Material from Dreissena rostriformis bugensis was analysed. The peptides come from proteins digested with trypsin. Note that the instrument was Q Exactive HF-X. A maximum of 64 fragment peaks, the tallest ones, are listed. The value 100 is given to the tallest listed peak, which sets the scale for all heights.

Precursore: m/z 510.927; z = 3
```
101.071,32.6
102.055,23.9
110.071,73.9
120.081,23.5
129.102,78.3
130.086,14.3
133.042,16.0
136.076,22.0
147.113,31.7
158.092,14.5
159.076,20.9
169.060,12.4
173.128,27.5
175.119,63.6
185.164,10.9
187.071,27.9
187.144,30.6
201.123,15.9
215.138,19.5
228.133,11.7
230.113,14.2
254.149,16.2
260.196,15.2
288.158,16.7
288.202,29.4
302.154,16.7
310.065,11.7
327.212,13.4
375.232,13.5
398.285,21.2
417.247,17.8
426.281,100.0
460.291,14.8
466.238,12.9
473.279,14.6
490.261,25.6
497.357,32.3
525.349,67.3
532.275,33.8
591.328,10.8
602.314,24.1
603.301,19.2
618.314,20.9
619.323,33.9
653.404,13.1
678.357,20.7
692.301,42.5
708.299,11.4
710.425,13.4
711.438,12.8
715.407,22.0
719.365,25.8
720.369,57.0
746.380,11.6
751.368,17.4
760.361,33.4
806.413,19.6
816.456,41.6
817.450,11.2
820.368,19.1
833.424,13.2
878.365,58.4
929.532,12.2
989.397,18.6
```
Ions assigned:
mz,ion
101.071,imm. Q
102.055,imm. E
120.081,b2-NH3++
133.042,imm. C(cam)
158.092,y1-NH3
175.119,y1
288.202,y2
327.212,b3
398.285,a4
417.247,y3
426.281,b4
497.357,a5
525.349,b5
532.275,y4
653.404,b6
692.301,y5
710.425,b7
878.365,y7
989.397,y8-NH3
Sequence: RVAVVQGEC[Carbamidomethyl]DELR
Match confidence: 99%
Alternative assignments: none in contention
PTMs: carbamidomethylation on C9
Chemical formula: C62H107N21O22S
Theoretical neutral mass: 1529.7620 Da
Share of listed intensity explained: 39%
Backbone bonds with an ion: 10 of 12
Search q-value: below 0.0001
Precursor neutral mass: 1529.759 Da
Order taken from the database: R1-A3
Looks chimeric with: HQVTHITLEQGIR/3 at m/z 511.28, with b4 466.238, y4 473.279, b5 603.301, y6 715.407, y7 816.456